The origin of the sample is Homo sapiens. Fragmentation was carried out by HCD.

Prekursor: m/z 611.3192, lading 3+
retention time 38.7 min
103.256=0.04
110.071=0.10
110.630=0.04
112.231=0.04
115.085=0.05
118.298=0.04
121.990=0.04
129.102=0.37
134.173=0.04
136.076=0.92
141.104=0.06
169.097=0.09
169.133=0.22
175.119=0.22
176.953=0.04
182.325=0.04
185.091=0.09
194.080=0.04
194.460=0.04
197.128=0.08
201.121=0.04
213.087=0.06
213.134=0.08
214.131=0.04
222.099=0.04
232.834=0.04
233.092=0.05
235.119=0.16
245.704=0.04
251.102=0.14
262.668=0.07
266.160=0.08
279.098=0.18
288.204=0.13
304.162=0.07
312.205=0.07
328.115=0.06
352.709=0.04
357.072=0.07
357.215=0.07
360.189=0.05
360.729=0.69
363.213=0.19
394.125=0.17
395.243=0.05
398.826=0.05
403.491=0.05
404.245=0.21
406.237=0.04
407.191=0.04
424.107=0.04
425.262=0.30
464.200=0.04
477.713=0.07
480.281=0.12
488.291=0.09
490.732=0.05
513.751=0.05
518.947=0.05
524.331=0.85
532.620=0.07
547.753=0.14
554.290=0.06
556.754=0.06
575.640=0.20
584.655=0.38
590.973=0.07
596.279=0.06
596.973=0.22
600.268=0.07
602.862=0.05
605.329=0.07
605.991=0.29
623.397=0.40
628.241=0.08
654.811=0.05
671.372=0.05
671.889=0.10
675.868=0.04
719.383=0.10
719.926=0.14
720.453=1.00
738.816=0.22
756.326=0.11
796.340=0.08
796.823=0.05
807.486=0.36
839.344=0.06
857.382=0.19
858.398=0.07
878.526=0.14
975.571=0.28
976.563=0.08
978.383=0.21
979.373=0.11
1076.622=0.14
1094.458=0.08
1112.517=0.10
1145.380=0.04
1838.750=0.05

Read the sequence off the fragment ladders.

For precursor m/z 611.3192 and charge 3+: neutral mass 1830.936 Da.

y series | from C-terminus | start H2O + H+ (19.018):
y1 175.119: +156.101 = R
y2 288.204: +113.085 = L/I
y3 425.262: +137.058 = H
y4 524.331: +99.069 = V
y5 623.397: +99.066 = V
y6 720.453: +97.056 = P
y7 807.486: +87.033 = S
y8 878.526: +71.040 = A
y9 975.571: +97.045 = P
y10 1076.622: +101.051 = T
What is left from the last y ion to MH+: 755.32 = unidentified residues

b-ion ladder, read starting at the N-terminus, from a single proton (1.007):
b2 279.098: +278.091 = a gap consistent with D + Y, or F + M, or M + M(+15.99)
b3 394.125: +115.027 = D
b5 628.241: +234.116 = a gap consistent with A + Y, or F + S, or H + P
b6 756.326: +128.085 = K
b7 857.382: +101.056 = T
b 1112.517: +255.135 = unidentified residues

So far the sequence reads [gap 278.091]D[gap 234.116]KTPASPVVHLR, with masses in place of the unread parts. Each L may be isoleucine.

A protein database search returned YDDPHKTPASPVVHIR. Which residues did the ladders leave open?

278.091 = YD (calculated 278.090)
234.116 = PH (calculated 234.112)
Calculated mass 1830.938 Da; observed 1830.936 Da.

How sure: 0.99
Annotated peaks:
  110.071 immonium H
  136.076 immonium Y
  141.104 internal PA-CO
  169.097 internal PA
  169.133 internal PV-CO
  175.119 y1
  185.091 internal SP
  197.128 internal PV
  213.087 internal DP
  213.134 y3++
  235.119 internal PH
  251.102 a2
  262.668 y4++
  266.160 internal HK
  279.098 b2
  288.204 y2
  312.205 y5++
  328.115 internal DDP
  360.729 y6++
  363.213 internal PHK
  394.125 b3
  395.243 y7-H2O++
  404.245 y7++
  425.262 y3
  477.713 b8++
  480.281 y13+++
  488.291 y9++
  524.331 y4
  547.753 b10-H2O++
  556.754 b10++
  596.279 b11-H2O++
  602.862 y11++
  623.397 y5
  628.241 b5
  654.811 b12++
  719.926 y13++
  720.453 y6
  756.326 b6
  807.486 y7
  857.382 b7
  878.526 y8
  975.571 y9
  1076.622 y10
  1112.517 b10